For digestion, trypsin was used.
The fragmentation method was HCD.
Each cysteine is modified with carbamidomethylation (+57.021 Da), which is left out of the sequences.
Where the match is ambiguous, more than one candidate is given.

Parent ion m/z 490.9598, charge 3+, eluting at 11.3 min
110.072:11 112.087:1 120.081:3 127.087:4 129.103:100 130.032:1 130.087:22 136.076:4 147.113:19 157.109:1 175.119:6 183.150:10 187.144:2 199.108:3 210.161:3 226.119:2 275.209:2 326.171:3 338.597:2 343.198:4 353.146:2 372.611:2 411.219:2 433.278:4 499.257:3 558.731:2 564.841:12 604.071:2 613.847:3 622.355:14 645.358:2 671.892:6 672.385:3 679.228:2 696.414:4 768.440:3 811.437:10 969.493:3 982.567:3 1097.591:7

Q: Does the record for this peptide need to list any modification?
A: Yes, it is modified: deamidation on N3.

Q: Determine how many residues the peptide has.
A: It contains 13 residues.

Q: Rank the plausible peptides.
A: KVN(deam)TLIRPDGTKK (prob. 0.99)

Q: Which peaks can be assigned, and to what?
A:
129.103: y1-H2O
130.087: y1-NH3
147.113: y1
622.355: y11 2+
564.841: y10 2+
671.892: y12 2+
343.198: b3
433.278: y4
326.171: b3-NH3
210.161: b2-H2O
613.847: y11-NH3 2+
645.358: y6
275.209: y2
112.087: immonium R-NH3